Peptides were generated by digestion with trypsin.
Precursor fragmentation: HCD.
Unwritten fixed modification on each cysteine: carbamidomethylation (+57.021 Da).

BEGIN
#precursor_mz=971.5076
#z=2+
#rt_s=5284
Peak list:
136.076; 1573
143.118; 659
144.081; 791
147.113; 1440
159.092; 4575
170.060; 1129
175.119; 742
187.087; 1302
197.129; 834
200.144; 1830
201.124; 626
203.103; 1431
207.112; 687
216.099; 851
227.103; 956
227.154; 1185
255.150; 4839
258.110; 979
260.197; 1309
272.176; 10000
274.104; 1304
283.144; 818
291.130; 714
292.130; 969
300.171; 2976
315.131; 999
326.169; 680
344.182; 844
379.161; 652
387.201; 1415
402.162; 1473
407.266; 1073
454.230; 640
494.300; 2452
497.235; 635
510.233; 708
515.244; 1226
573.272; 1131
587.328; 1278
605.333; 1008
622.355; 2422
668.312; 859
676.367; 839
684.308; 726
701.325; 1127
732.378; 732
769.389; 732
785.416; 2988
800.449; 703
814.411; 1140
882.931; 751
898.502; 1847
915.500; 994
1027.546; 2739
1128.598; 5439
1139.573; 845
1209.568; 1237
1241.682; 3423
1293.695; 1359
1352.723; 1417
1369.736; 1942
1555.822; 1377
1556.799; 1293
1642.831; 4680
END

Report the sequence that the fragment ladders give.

The 2+ precursor at m/z 971.5076 corresponds to a neutral mass of 1941.001 Da.

y ladder from the C-terminus, baseline water + proton = 19.018:
y1 147.113: +128.095 = K
y2 260.197: +113.084 = L/I
y3 407.266: +147.069 = F
y4 494.300: +87.034 = S
y5 622.355: +128.055 = Q
y6 785.416: +163.061 = Y
y7 898.502: +113.086 = L/I
y8 1027.546: +129.044 = E
y9 1128.598: +101.052 = T
y10 1241.682: +113.084 = L/I
y11 1369.736: +128.054 = Q
y(n) 1642.831: +273.095 = a gap that may be C(+57.02) + L/I, or S + W (this step gives no order)
MH+ exceeds the last y ion by 299.18, corresponding to a gap that may be L/I + W (this step gives no order)

From a start of one proton (1.007), the b ions read from the N-terminal end:
b2 300.171: +299.164 = a gap that may be L/I + W (this step gives no order)
b3 387.201: +87.030 = S
b(n) 573.272: +186.071 = a gap that may be W, or A + D, or E + G (this step gives no order)
b(n) 701.325: +128.053 = Q
b(n) 814.411: +113.086 = L/I

Combined: {299.164}S{186.071}QLTELYQSFLK. These steps give only the mass of each gap. Mass does not tell L from I, so L stands for either.

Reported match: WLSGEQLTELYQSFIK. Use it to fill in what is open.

The gap of 299.164 is WL, calculated 299.163.
The gap of 186.071 is GE, calculated 186.064.
The peptide's calculated mass is 1940.988 Da.

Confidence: 99%
Matched peaks:
y(1): 147.113
y(2): 260.197
y(3): 407.266
y(4): 494.300
y(5): 622.355
y(6): 785.416
y(7): 898.502
y(8): 1027.546
y(9): 1128.598
y(10): 1241.682
y(11): 1369.736
y(14): 1642.831
b(2): 300.171
b(3): 387.201
b(5): 573.272
b(6): 701.325
b(7): 814.411
y(5)-NH3: 605.333
y(11)-NH3: 1352.723
y(11)-H2O²⁺: 676.367
y(13)-H2O²⁺: 769.389
b(6)-NH3: 684.308
b(10)-H2O: 1139.573
a(2): 272.176
int(LS): 201.124
int(QS): 216.099
int(EQ): 258.110
int(SGE): 274.104
int(YQ): 292.130
int(GEQ): 315.131
int(LTE-H2O): 326.169
int(LTE): 344.182
int(YQS): 379.161
int(SGEQ): 402.162
Imm-Y: 136.076
Imm-W: 159.092